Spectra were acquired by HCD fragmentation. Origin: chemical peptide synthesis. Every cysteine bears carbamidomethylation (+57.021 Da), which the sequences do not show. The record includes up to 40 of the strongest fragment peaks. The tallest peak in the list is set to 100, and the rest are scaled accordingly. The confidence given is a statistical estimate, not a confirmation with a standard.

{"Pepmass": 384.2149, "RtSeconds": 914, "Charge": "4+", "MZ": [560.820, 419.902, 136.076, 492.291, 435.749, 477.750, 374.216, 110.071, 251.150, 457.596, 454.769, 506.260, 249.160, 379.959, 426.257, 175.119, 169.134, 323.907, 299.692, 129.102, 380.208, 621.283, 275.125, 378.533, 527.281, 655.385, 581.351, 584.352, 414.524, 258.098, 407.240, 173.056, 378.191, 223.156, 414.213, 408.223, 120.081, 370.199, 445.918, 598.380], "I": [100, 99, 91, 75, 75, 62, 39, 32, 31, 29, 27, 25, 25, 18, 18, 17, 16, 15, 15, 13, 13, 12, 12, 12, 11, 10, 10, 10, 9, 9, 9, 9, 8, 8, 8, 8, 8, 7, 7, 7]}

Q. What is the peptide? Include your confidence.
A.
- YLHHLGSQPAVRR [almost certain]

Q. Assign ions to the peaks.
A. 175.119 = y1; 598.380 = y5; 299.692 = y5++; 407.240 = y7++; 435.749 = y8++; 492.291 = y9++; 560.820 = y10++; 374.216 = y10+++; 419.902 = y11+++; 457.596 = y12+++; 414.213 = b3; 581.351 = y5-NH3; 249.160 = a2; 379.959 = p-NH3++++; 223.156 = internal LH-CO; 251.150 = internal LH; 275.125 = internal HH; 110.071 = imm. H; 136.076 = imm. Y; 380.208 = p-NH3++++ M+1

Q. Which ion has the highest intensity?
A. The ion y10++ gives the peak at m/z 560.820; it corresponds to the last 10 residues (HLGSQPAVRR), charge 2+.

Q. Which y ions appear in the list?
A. y1, y5, y7, y8, y9, y10, y11 and y12.

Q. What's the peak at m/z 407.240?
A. What appears at m/z 407.240 is y7++, namely the last 7 residues (SQPAVRR), charge 2+.

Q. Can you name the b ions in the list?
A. b3.